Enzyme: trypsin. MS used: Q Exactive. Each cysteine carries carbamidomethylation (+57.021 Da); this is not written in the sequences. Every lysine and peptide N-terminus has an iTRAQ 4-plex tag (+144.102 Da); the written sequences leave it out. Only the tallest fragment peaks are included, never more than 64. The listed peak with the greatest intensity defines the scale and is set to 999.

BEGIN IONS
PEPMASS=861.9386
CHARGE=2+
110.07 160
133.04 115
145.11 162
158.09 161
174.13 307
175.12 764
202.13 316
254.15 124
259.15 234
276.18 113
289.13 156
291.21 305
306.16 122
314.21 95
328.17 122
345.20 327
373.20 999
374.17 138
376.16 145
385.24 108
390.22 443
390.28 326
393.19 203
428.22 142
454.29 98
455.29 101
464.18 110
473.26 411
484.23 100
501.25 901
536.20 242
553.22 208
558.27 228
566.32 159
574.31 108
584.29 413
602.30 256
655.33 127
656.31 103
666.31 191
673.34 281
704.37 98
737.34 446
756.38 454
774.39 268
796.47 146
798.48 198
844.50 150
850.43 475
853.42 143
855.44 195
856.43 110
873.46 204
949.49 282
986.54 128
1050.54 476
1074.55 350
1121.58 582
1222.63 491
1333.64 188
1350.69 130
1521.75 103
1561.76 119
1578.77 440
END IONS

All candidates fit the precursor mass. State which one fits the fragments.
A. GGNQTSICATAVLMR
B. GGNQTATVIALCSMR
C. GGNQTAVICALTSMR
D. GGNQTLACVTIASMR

B, sequence GGNQTATVIALCSMR. The b and y ions that match come to 11 for A, 22 for B, 14 for C and 12 for D.

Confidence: firm, 99%
Peaks accounted for: 175.12: y1 | 306.16: y2 | 393.19: y3 | 553.22: y4 | 666.31: y5 | 737.34: y6 | 850.43: y7 | 949.49: y8 | 1050.54: y9 | 1121.58: y10 | 1222.63: y11 | 1350.69: y12 | 1521.75: y14 | 202.13: b1 | 259.15: b2 | 373.20: b3 | 501.25: b4 | 602.30: b5 | 673.34: b6 | 774.39: b7 | 873.46: b8 | 986.54: b9 | 158.09: y1-NH3 | 289.13: y2-NH3 | 376.16: y3-NH3 | 536.20: y4-NH3 | 484.23: b4-NH3 | 584.29: b5-H2O | 655.33: b6-H2O | 656.31: b6-NH3 | 756.38: b7-H2O | 855.44: b8-H2O | 856.43: b8-NH3 | 174.13: a1 | 345.20: a3 | 473.26: a4 | 574.31: a5 | 853.42: p-NH3++ | 314.21: int TVI | 385.24: int ATVI | 133.04: immonium C(cam) | 145.11: tag ion